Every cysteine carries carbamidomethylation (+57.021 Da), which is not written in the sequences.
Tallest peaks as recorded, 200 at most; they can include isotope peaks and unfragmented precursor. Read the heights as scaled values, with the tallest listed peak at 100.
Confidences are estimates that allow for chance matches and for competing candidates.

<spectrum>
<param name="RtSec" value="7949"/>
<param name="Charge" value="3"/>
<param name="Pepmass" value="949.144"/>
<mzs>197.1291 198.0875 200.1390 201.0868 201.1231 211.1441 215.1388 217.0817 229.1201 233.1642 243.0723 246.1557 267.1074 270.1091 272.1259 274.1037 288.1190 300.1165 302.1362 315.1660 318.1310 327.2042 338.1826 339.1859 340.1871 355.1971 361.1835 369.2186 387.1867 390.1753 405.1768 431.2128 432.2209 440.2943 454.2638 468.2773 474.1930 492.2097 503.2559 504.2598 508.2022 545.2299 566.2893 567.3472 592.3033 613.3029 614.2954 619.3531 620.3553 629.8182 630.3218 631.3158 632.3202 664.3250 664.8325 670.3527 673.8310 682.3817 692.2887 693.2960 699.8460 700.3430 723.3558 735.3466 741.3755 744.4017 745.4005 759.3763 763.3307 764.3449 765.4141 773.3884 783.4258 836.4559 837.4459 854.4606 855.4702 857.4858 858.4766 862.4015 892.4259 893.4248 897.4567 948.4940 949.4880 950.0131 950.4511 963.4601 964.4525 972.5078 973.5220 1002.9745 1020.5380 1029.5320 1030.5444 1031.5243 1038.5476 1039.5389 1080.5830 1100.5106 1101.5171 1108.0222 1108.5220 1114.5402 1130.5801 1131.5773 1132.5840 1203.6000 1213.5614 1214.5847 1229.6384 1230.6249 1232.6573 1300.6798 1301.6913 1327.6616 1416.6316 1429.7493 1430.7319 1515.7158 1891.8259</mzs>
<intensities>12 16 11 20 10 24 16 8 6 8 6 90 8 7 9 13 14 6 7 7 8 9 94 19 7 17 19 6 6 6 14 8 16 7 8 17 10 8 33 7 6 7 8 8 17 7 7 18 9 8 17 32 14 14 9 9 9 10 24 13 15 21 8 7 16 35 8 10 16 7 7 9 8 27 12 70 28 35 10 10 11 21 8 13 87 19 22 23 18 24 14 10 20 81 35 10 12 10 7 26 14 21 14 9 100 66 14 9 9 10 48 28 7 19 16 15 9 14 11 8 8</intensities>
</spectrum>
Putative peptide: LPSAVVDTAPSYGSAEAVTGDLLQAADAR
Probability: 99%
Also possible: none close
Modified residues: none
Formula: C122H197N33O45
Theoretical neutral mass: 2844.4141 Da
Protein match: Aldo/keto reductase, oxydireductase (Rmet_4782, Q1LDY2)
Taxon: Cupriavidus metallidurans
Precursor neutral mass: 2844.410 Da
Order not shown by the fragments: L1-P2, S3-A4, P10-S11, Y12-E16, A28-R29
Peak annotations:
201.0868  int(AE)
201.1231  int(VT)
211.1441  b2
217.0817  int(DT)
229.1201  int(DL)
246.1557  y2
270.1091  int(DTA-18)
272.1259  int(AEA)
274.1037  int(TGD)
288.1190  int(DTA)
355.1971  int(PSAV)
361.1835  y3
369.2186  b4
387.1867  int(VDTA)
405.1768  int(PSYG)
432.2209  y4
454.2638  int(PSAVV)
468.2773  b5
492.2097  int(PSYGS)
503.2559  y5
504.2598  y5+i
567.3472  b6
613.3029  y6-18
614.2954  y6-17
631.3158  y6
632.3202  y6+i
682.3817  b7
744.4017  y7
745.4005  y7+i
765.4141  b8-18
783.4258  b8
836.4559  b9-18
854.4606  b9
855.4702  b9+i
857.4858  y8
972.5078  y9
1020.5380  b11-18
1029.5320  y10
1030.5444  y10+i
1038.5476  b11
1130.5801  y11
1131.5773  y11+i
1132.5840  y11+2i
1229.6384  y12
1300.6798  y13
1301.6913  y13+i
1327.6616  b14-18

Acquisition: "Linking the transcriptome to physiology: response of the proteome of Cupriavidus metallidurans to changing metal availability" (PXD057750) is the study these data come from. Origin (species): Cupriavidus metallidurans CH34. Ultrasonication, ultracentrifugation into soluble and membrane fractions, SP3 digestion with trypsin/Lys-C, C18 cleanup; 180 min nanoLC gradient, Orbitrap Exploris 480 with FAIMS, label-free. Experimental condition: medium: Tris-buffered mineral salt medium with sodium gluconate. Cleaved with trypsin. Recorded with HCD fragmentation (instrument: Orbitrap Exploris 480).